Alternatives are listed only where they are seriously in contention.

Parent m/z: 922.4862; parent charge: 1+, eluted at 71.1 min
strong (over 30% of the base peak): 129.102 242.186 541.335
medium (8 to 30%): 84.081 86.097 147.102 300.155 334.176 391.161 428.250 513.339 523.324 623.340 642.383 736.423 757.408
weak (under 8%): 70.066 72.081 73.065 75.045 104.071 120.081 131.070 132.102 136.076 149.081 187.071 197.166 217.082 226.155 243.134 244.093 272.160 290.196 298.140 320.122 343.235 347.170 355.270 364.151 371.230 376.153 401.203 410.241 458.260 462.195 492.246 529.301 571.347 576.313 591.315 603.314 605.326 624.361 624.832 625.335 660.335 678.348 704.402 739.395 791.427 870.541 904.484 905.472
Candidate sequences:
1. GEIKITDF (0.99)
Modified residues: none; Chemical formula: C42H67N9O14; Calculated monoisotopic mass: 921.4807 Da; Explained intensity: 58%; Precursor neutral mass: 921.479 Da; Order taken from the database: G1-E2
Peak labels:
b5: 541.335
int. IK: 242.186
L/I immonium: 86.097
b3: 300.155
K-NH3 immonium: 84.081
b6: 642.383
b5-H2O: 523.324
b4: 428.250
y5: 623.340
b7: 757.408
a5: 513.339
y6: 736.423
b2: 187.071
F immonium: 120.081
a3: 272.160
int. TD: 217.082
prec-H2O: 904.484
int. KITD: 458.260
int. KIT: 343.235
y5-H2O: 605.326
b7-H2O: 739.395
b4-H2O: 410.241
y3-H2O: 364.151
int. EIK: 371.230
int. IKI: 355.270
int. EI: 243.134

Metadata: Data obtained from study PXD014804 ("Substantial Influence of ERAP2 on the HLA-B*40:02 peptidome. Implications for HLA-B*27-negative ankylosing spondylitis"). Source organism: Homo sapiens. Sample conditions: strain: HMy2.C1R transfected with HLA-B*40:02; material: B lymphoblastoid cells; extract: HLA class I-bound peptides (W6/32 immunoaffinity, acid elution). Which protease was used? None; the peptides were measured undigested. The peptide ions were fragmented by HCD; the mass spectrometer was Q Exactive.